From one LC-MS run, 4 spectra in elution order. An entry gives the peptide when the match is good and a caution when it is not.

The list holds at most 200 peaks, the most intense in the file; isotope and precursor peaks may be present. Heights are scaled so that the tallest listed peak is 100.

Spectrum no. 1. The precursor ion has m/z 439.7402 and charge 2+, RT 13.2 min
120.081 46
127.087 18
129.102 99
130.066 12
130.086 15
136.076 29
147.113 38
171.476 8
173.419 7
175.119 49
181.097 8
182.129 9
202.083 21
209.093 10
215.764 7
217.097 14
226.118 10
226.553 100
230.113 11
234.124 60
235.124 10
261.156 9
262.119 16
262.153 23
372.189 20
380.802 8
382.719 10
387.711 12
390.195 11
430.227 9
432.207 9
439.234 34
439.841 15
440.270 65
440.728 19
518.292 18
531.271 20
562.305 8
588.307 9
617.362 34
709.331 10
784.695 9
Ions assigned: 120.081 immonium F, 129.102 y1-H2O, 130.086 y1-NH3, 147.113 y1, 234.124 a2, 261.156 y2, 262.119 b2, 372.189 y3-H2O, 382.719 y6++, 390.195 y3, 518.292 y4, 617.362 y5
Rank 1: NFVKENK
Confidence in the match: confident
Mods: none | Formula: C39H63N11O12 | Monoisotopic mass: 877.4658 Da | Error: +0.1 ppm | Matched intensity: 40% | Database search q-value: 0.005 | From protein: Large ribosomal subunit protein uL10 (rplJ, A0ABX5QU46) | Measured neutral mass: 877.466 Da

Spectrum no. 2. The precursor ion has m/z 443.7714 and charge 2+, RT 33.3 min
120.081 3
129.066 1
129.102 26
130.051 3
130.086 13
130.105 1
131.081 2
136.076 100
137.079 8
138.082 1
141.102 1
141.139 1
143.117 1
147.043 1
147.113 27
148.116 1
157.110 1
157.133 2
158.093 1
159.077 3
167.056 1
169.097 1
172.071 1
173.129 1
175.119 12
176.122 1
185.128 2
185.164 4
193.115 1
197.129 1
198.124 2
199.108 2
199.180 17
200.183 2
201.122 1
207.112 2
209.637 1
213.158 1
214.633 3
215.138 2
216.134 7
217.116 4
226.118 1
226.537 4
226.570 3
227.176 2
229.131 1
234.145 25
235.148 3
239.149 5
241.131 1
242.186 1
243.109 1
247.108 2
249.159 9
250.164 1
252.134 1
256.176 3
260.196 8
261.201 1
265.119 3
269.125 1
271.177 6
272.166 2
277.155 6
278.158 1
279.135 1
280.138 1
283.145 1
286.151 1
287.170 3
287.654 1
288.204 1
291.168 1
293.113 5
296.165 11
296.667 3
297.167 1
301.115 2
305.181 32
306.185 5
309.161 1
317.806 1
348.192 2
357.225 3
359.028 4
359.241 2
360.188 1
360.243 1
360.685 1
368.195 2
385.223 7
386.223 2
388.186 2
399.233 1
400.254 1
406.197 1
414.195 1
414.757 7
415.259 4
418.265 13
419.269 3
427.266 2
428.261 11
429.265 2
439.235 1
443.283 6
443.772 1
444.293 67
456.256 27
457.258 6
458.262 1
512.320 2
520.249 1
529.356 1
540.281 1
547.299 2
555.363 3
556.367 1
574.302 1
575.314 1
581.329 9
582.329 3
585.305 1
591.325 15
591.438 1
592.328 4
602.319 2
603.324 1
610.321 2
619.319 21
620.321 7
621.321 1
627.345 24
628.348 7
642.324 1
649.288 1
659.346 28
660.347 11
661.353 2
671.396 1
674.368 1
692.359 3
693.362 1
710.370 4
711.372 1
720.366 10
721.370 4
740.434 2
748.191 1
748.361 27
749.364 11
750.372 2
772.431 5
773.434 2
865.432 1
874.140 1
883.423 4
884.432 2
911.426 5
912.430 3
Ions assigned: -
Rank 1: no peptide assigned
Measured neutral mass: 885.528 Da

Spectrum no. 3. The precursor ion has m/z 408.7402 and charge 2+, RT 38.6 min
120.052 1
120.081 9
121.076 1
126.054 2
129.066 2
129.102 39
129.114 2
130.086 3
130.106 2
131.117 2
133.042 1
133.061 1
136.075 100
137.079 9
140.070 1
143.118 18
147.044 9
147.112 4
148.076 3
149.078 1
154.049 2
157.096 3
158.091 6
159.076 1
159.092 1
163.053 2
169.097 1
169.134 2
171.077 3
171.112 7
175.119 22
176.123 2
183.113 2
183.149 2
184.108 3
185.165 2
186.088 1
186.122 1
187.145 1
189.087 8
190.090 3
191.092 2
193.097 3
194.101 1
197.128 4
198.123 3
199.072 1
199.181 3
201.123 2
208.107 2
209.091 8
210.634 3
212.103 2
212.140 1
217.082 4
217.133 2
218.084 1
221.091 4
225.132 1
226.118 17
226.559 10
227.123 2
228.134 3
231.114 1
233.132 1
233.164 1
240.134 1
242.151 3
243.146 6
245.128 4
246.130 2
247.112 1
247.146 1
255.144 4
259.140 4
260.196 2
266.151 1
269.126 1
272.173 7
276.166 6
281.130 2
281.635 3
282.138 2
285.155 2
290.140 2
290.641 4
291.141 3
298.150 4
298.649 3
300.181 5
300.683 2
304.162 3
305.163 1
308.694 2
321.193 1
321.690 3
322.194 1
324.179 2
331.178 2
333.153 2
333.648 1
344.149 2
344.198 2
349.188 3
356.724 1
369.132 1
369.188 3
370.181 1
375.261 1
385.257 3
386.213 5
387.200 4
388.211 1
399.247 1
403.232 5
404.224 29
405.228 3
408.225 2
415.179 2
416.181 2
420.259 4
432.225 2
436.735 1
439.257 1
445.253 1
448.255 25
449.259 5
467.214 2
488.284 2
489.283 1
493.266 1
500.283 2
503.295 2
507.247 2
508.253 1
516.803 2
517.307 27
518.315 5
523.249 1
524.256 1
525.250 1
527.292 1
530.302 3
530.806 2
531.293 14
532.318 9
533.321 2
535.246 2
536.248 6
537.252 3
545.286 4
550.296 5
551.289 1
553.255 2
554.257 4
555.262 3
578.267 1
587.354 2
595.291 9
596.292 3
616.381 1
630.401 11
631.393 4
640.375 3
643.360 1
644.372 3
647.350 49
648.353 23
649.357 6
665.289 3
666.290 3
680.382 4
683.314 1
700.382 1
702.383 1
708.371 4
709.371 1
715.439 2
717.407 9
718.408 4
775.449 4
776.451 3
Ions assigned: 120.081 immonium F, 129.102 a2, 129.114 immonium R, 130.106 a2 isotope, 157.096 b2, 158.091 y1-NH3, 175.119 y1, 176.123 y1 isotope, 255.144 y2-NH3, 272.173 y2, 285.155 b3, 385.257 y3, 432.225 b4, 527.292 b5-H2O, 532.318 y4, 533.321 y4 isotope, 643.360 y5-NH3, 700.382 y6-NH3, 717.407 y6, 718.408 y6 isotope
Rank 1: VGQFIPR
Confidence in the match: leaning
Measured neutral mass: 815.466 Da

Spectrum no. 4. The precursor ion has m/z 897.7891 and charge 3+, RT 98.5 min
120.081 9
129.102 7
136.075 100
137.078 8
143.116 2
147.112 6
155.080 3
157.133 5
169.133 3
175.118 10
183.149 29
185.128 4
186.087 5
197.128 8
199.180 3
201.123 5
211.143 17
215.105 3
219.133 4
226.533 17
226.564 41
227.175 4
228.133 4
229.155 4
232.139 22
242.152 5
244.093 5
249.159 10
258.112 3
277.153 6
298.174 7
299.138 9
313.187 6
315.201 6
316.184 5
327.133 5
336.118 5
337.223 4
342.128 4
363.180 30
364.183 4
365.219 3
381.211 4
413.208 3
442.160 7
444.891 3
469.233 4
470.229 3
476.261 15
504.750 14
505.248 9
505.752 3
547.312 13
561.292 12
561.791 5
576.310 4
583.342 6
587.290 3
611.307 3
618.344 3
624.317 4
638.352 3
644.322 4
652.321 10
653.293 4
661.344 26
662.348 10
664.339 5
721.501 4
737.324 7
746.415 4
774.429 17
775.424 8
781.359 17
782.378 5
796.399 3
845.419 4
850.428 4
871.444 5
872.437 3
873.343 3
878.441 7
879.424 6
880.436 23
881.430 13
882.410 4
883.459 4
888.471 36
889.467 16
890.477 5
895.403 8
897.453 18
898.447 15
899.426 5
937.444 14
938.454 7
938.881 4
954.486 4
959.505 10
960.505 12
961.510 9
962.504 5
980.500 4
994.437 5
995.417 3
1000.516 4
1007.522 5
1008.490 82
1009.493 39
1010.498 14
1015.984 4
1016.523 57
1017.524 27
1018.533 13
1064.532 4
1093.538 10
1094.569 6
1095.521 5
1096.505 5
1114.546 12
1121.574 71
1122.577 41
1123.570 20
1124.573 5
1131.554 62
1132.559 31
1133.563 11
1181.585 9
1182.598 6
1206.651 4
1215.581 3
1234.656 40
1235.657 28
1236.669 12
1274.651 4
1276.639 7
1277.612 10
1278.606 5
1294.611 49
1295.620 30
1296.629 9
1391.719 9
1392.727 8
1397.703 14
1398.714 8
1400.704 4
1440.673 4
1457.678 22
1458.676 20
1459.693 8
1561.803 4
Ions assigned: 136.075 immonium Y, 137.078 immonium Y isotope, 157.133 a2, 175.118 y1, 185.128 b2, 186.087 internal-AN, 199.180 internal-LL-CO, 227.175 internal-LL, 228.133 internal-NL, 232.139 y2, 244.093 internal-DGA, 249.159 internal-LY-CO, 277.153 internal-LY, 299.138 internal-YY-CO, 313.187 b3, 327.133 internal-YY, 336.118 internal-YDG, 363.180 y3, 364.183 y3 isotope, 442.160 internal-YYD, 469.233 b9++, 476.261 y4, 504.750 b10++, 505.248 b10++ isotope, 505.752 b10++ 2nd isotope, 561.292 b11++, 561.791 b11++ isotope, 644.322 y6-NH3, 652.321 b6, 661.344 y6, 662.348 y6 isotope, 774.429 y7, 781.359 b7, 871.444 y8-NH3, 880.436 b8, 888.471 y8, 889.467 y8 isotope, 890.477 y8 2nd isotope, 937.444 b9, 938.454 b9 isotope, 959.505 y9, 960.505 y9 isotope, 961.510 y9 2nd isotope, 980.500 a10, 1008.490 b10, 1009.493 b10 isotope, 1010.498 b10 2nd isotope, 1015.984 b19++, 1016.523 y10, 1017.524 y10 isotope, 1018.533 y10 2nd isotope, 1114.546 y11-NH3, 1121.574 b11, 1122.577 b11 isotope, 1123.570 b11 2nd isotope, 1124.573 b11 3rd isotope, 1131.554 y11, 1132.559 y11 isotope, 1133.563 y11 2nd isotope, 1181.585 y22-NH3++, 1234.656 b12, 1235.657 b12 isotope, 1236.669 b12 2nd isotope, 1277.612 y12-NH3, 1278.606 y12-NH3 isotope, 1294.611 y12, 1295.620 y12 isotope, 1296.629 y12 2nd isotope, 1397.703 b13, 1398.714 b13 isotope, 1440.673 y13-NH3, 1457.678 y13, 1458.676 y13 isotope
Rank 1: IAQMAHEVGALLYYDGANLNAIMGR
Confidence in the match: fairly confident
Mods: none | Formula: C118H187N33O35S2 | Monoisotopic mass: 2690.3309 Da | Error: +5.4 ppm | Matched intensity: 72% | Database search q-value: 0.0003 | From protein: Probable glycine dehydrogenase (decarboxylating) subunit 2 (gcvPB, A0ABX5QRC0) | Measured neutral mass: 2690.345 Da

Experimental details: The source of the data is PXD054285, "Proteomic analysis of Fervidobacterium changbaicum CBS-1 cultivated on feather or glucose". The biological material was derived from Fervidobacterium changbaicum. Peptides were generated by digestion with trypsin. The peptides were measured on Orbitrap Exploris 480.